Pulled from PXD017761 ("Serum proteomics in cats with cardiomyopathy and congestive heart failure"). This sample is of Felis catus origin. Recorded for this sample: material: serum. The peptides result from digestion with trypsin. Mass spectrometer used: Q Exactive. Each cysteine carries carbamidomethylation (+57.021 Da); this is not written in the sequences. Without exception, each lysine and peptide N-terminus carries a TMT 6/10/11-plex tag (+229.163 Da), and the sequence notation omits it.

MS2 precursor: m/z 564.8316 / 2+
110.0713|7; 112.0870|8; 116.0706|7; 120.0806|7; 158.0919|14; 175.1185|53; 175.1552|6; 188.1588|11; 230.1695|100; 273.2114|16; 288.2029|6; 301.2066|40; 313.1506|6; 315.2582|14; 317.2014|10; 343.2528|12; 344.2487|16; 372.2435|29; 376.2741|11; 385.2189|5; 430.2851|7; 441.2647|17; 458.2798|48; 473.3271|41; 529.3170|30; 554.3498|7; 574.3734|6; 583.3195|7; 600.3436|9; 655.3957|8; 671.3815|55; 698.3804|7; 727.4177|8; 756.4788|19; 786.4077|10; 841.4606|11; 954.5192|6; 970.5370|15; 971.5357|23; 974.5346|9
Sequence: LDAPTNLR
Posterior probability: 0.99
Molecular formula: C46[13C]4H86N13[15N]O15
Monoisotopic mass: 1127.6502 Da
Explained intensity: 56%
Bond coverage: 6 of 7
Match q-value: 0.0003
Taxon: Felis catus
Measured neutral mass: 1127.649 Da
Residues whose order the peaks leave open: P4-T5
Fragment matches:
m/z 230.1695: tag ion
m/z 671.3815: y6
m/z 175.1185: y1
m/z 458.2798: b2
m/z 529.3170: b3
m/z 158.0919: y1-NH3
m/z 315.2582: a1
m/z 343.2528: b1
m/z 841.4606: b6
m/z 786.4077: y7
m/z 600.3436: y5
m/z 727.4177: b5
m/z 112.0870: imm(R-NH3)
m/z 430.2851: a2
m/z 583.3195: y5-NH3
m/z 313.1506: internal PTN
m/z 288.2029: y2
m/z 385.2189: y3-NH3